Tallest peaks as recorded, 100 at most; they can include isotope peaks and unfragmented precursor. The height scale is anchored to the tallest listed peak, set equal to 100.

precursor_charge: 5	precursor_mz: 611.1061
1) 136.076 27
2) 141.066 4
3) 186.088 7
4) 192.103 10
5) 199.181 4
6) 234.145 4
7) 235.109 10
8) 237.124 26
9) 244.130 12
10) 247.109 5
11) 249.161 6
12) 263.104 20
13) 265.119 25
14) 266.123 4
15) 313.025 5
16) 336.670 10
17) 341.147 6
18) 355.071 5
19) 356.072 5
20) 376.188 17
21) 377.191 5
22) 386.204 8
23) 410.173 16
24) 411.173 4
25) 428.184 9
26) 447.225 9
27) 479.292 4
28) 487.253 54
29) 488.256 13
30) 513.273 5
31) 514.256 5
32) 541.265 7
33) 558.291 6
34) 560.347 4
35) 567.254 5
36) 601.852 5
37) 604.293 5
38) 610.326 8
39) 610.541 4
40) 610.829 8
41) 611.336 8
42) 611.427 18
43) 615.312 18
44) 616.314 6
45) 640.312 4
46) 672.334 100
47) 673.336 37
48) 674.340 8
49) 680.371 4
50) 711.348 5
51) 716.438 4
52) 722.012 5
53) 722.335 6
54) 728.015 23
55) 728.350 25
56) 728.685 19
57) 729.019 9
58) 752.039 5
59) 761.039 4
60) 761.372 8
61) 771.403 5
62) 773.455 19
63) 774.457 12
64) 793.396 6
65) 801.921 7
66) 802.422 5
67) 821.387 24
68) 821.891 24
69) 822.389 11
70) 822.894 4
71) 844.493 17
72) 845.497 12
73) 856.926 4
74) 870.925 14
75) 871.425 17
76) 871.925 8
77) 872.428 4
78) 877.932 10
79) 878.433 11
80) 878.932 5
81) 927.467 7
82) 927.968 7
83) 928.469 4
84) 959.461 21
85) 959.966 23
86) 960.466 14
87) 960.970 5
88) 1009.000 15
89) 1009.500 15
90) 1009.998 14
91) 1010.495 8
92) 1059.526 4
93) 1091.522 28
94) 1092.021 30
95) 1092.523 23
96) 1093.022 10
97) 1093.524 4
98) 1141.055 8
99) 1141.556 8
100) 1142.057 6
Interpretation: YTYLGYAVTAGHFSHPSTIDVVGGAPQDK
P(correct): 0.90
Alternatives: none
PTMs: none | Precursor error: +5.5 ppm | Explained intensity: 54% | Measured neutral mass: 3050.494 Da | Residues the ladder does not order: Y1-T2, G5-D20, P26-K29
Matched peaks:
* 136.076 = imm(Y)
* 186.088 = internal-GGA
* 235.109 = internal-YA
* 237.124 = a2
* 244.130 = y4^2+
* 247.109 = b2-H2O
* 265.119 = b2
* 266.123 = b2 isotope
* 336.670 = y7^2+
* 341.147 = internal-PQD
* 386.204 = y8^2+
* 410.173 = b3-H2O
* 411.173 = b3-H2O isotope
* 428.184 = b3
* 487.253 = y4
* 488.256 = y4 isotope
* 513.273 = a4
* 514.256 = internal-PSTID
* 541.265 = b4
* 558.291 = y5
* 615.312 = y6
* 616.314 = y6 isotope
* 640.312 = b12-H2O^2+
* 672.334 = y7
* 673.336 = y7 isotope
* 674.340 = y7 2nd isotope
* 728.015 = b20^3+
* 728.350 = b20^3+ isotope
* 728.685 = b20^3+ 2nd isotope
* 729.019 = b20^3+ 3rd isotope
* 761.039 = b21^3+
* 761.372 = b21^3+ isotope
* 771.403 = y8
* 1091.522 = b20^2+
* 1092.021 = b20^2+ isotope
* 1092.523 = b20^2+ 2nd isotope
* 1093.022 = b20^2+ 3rd isotope
* 1141.055 = b21^2+
* 1141.556 = b21^2+ isotope
* 1142.057 = b21^2+ 2nd isotope

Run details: Species: Homo sapiens. The enzyme used for digestion was trypsin. Dissociation method: HCD.